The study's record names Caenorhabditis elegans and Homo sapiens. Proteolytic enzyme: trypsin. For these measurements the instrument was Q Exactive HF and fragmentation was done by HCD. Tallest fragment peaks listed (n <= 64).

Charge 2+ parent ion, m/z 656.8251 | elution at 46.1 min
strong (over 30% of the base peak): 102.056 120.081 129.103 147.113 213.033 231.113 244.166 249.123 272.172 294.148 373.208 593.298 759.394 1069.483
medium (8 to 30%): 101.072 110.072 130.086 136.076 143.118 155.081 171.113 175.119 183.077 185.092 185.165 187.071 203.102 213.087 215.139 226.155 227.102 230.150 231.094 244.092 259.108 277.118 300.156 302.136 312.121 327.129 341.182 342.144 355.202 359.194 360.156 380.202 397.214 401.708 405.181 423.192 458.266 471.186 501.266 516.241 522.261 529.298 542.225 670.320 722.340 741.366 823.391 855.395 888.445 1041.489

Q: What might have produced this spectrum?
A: [Gln->pyro-Glu]-QAEIETREEPK
Certainty: 0.99

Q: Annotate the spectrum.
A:
244.166 → y2
129.103 → y1-H2O
1069.483 → b9
147.113 → y1
373.208 → y3
102.056 → immonium E
759.394 → y6
1041.489 → a9
130.086 → y1-NH3
226.155 → y2-H2O
888.445 → y7
312.121 → b3
101.072 → immonium Q
380.202 → y6++
155.081 → a2
355.202 → y3-H2O
501.266 → y8++
183.077 → b2
516.241 → internal ETRE

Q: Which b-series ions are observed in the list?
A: b2, b3 and b9.

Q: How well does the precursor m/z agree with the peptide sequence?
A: Since the calculated m/z is 656.8226, the error works out to +3.8 ppm.

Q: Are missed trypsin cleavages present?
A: Cleavage was missed after R7, for a total of 1.